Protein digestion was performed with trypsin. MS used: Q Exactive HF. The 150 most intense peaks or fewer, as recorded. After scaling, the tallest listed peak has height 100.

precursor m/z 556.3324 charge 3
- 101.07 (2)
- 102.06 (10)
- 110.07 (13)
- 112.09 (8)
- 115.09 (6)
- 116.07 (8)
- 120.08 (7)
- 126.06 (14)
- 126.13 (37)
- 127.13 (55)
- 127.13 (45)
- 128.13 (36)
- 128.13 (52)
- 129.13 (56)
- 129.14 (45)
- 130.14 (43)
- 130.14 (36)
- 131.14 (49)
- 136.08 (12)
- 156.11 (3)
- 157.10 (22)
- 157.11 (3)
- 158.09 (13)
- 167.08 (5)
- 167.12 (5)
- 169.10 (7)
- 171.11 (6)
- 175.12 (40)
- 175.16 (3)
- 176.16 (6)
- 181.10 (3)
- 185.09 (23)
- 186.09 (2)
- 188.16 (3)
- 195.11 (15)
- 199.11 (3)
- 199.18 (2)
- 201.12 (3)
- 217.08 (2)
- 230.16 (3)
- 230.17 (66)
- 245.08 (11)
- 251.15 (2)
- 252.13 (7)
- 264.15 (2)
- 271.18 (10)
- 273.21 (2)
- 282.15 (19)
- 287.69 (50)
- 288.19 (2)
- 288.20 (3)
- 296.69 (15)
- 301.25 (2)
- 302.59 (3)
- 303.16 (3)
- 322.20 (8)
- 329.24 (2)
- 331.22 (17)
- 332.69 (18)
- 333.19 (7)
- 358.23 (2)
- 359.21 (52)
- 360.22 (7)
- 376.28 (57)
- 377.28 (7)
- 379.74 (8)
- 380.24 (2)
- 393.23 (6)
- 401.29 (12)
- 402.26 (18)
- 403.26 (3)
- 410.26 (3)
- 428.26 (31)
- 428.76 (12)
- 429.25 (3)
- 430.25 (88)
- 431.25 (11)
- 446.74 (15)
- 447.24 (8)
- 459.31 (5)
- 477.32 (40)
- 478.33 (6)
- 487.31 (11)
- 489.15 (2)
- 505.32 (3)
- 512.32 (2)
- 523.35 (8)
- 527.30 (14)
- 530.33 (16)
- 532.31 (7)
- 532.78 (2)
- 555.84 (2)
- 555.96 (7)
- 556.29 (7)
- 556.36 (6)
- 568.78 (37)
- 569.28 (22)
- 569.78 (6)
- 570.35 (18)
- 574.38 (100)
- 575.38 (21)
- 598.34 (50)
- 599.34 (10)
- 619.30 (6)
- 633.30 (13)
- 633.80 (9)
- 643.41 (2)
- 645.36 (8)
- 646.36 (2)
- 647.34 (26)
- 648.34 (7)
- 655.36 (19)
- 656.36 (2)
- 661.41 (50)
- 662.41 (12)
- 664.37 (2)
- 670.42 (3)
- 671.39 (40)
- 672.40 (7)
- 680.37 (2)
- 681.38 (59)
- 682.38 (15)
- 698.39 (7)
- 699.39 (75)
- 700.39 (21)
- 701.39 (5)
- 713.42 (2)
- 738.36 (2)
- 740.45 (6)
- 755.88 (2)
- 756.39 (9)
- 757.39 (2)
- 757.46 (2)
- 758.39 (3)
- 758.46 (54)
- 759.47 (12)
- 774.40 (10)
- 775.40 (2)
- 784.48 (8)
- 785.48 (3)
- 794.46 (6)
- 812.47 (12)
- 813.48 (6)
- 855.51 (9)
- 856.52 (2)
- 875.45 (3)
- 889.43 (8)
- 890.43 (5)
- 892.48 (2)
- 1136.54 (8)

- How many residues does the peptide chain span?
  Length: 12 residues.

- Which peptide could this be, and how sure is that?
  (tmt)-EAPATLPPSPTK(tmt) (0.99)

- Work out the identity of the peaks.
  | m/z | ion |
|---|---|
| 376.28 | y_1+ |
| 477.32 | y_2+ |
| 574.38 | y_3+ |
| 287.69 | y_3++ |
| 661.41 | y_4+ |
| 758.46 | y_5+ |
| 379.74 | y_5++ |
| 855.51 | y_6+ |
| 428.26 | y_6++ |
| 359.21 | b_1+ |
| 430.25 | b_2+ |
| 527.30 | b_3+ |
| 598.34 | b_4+ |
| 699.39 | b_5+ |
| 812.47 | b_6+ |
| 459.31 | y_2-H2O+ |
| 230.16 | y_2-H2O++ |
| 556.36 | y_3-H2O+ |
| 322.20 | y_4-H2O++ |
| 740.45 | y_5-H2O+ |
| 681.38 | b_5-H2O+ |
| 794.46 | b_6-H2O+ |
| 331.22 | a_1+ |
| 402.26 | a_2+ |
| 570.35 | a_4+ |
| 671.39 | a_5+ |
| 784.48 | a_6+ |
| 157.10 | int PS-CO |
| 167.08 | int PS-H2O |
| 167.12 | int PP-CO |
| 169.10 | int AP |
| 171.11 | int PT-CO |
| 181.10 | int PT-H2O |
| 185.09 | int PS |
| 195.11 | int PP |
| 199.11 | int PT |
| 282.15 | int PPS |
| 102.06 | immonium E |
| 230.17 | whole tag |
| 126.13 | reporter |
| 127.13 | reporter |
| 127.13 | reporter |
| 128.13 | reporter |
| 128.13 | reporter |
| 129.13 | reporter |
| 129.14 | reporter |
| 130.14 | reporter |
| 130.14 | reporter |
| 131.14 | reporter |
| 288.19 | y_3++ iso1 |
| 360.22 | b_1+ iso1 |
| 377.28 | y_1+ iso1 |
| 380.24 | y_5++ iso1 |
| 403.26 | a_2+ iso1 |
| 428.76 | y_6++ iso1 |
| 431.25 | b_2+ iso1 |
| 478.33 | y_2+ iso1 |
| 575.38 | y_3+ iso1 |
| 662.41 | y_4+ iso1 |
| 672.40 | a_5+ iso1 |
| 682.38 | b_5-H2O+ iso1 |
| 700.39 | b_5+ iso1 |
| 701.39 | b_5+ iso2 |
| 759.47 | y_5+ iso1 |
| 785.48 | a_6+ iso1 |
| 813.48 | b_6+ iso1 |
| 856.52 | y_6+ iso1 |

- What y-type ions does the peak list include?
  y1, y2, y3, y4, y5 and y6.

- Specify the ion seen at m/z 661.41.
  What appears at m/z 661.41 is y_4+, namely the last 4 residues (SPTK), charge 1+.